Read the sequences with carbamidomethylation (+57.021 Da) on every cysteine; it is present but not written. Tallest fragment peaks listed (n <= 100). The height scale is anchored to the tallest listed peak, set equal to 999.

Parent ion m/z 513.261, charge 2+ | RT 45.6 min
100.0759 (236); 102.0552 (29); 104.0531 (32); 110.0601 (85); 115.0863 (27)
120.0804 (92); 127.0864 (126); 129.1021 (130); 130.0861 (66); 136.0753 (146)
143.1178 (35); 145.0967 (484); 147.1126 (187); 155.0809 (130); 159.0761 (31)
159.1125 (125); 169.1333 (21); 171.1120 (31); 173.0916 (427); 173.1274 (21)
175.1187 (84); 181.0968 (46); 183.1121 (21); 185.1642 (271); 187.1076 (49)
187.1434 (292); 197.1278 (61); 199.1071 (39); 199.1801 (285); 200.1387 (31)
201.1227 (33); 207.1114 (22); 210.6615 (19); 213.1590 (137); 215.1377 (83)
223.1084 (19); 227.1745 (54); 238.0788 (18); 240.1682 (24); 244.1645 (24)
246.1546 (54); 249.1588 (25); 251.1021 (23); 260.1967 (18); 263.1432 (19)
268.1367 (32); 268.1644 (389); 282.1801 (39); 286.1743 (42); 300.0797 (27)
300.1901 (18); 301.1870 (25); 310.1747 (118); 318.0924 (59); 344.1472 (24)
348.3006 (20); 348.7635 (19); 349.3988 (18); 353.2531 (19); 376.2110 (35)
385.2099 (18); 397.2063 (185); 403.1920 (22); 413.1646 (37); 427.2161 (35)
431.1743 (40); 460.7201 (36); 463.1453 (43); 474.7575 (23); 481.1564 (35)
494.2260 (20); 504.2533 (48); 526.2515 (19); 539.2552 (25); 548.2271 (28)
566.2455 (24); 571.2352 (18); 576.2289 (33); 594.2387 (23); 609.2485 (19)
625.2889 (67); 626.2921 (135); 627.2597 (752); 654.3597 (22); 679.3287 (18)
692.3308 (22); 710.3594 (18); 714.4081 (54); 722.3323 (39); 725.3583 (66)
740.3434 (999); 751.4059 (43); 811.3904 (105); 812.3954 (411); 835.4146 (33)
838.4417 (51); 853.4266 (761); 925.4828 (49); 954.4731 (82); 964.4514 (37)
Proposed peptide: ATLIDDSYK
Match confidence: high, 99%
Modifications: none; Formula: C45H72N10O17; Theoretical neutral mass: 1024.5077 Da; Matched intensity: 63%; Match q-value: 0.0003; Taxon: Marchantia polymorpha; Measured neutral mass: 1024.507 Da; Order taken from the database: none
Ion assignments:
129.1021 → y1-H2O
130.0861 → y1-NH3
136.0753 → imm. Y
145.0967 → a2
147.1126 → y1
155.0809 → b2-H2O
173.0916 → b2
187.1434 → internal TL-CO
197.1278 → internal TL-H2O
199.1801 → internal LI-CO
215.1377 → internal TL
223.1084 → internal SY-CO
227.1745 → internal LI
251.1021 → internal SY
268.1644 → b3-H2O
286.1743 → b3
300.0797 → internal DDS-H2O
310.1747 → y2
318.0924 → internal DDS
397.2063 → y3
427.2161 → y7++
431.1743 → internal IDDS
481.1564 → internal DDSY
494.2260 → y4-H2O
504.2533 → precursor-H2O++
609.2485 → y5-H2O
627.2597 → y5
722.3323 → y6-H2O
740.3434 → y6
835.4146 → y7-H2O
853.4266 → y7
954.4731 → y8

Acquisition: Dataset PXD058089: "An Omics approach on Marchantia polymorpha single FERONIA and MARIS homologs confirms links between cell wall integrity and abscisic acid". In terms of species, the sample is from Marchantia polymorpha. Cleavage enzyme: trypsin. Which instrument and fragmentation? Q Exactive Plus and HCD.